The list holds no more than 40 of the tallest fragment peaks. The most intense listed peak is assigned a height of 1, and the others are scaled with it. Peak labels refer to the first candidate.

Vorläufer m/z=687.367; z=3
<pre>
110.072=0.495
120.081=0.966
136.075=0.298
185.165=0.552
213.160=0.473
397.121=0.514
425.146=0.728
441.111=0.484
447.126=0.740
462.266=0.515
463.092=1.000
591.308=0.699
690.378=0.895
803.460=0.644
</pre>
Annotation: 690.378 = y6, 591.308 = y5, 803.460 = y7, 185.165 = a2, 462.266 = y4, 213.160 = b2
Possible identities:
- LVTPGSANETSSILVESVTR (prob. 0.90)
Theoretical neutral mass: 2059.0797 Da | Intensity explained: 42% | Backbone bonds with an ion: 5 of 19 | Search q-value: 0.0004 | Protein: Filamin B (Flnb, A0A0G2JXT8) | Protein positions: 2476-2495 | Species: Rattus norvegicus | Measured neutral mass: 2059.079 Da | Order taken from the database: L1-V2, T3-I13, S17-R20

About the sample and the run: Organism of origin: Rattus norvegicus. Conditions of this sample: method: nanoLC-MS/MS, data-dependent acquisition, label-free. Enzyme used for proteolysis: trypsin.